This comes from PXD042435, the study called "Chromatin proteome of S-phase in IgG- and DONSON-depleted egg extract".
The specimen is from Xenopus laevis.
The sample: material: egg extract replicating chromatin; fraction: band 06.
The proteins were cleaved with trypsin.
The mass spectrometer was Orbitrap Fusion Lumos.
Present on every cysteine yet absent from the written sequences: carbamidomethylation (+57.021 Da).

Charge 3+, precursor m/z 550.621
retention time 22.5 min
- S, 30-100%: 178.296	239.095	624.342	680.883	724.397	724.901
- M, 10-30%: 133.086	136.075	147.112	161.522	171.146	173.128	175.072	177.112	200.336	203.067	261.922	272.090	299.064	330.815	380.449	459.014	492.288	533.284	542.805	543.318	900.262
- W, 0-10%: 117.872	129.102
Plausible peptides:
- DSSLYTPALEELRR: strong, 90%
Mods: none
Calculated monoisotopic mass: 1648.8420 Da
Intensity explained: 52%
Observed mass: 1648.841 Da
Marked peaks:
* 492.288 = y8++
* 542.805 = y9++
* 624.342 = y10++
* 680.883 = y11++
* 724.397 = y12++
* 203.067 = b2
* 272.090 = b3-H2O
* 175.072 = a2
* 136.075 = imm Y
* 724.901 = y12++ isotope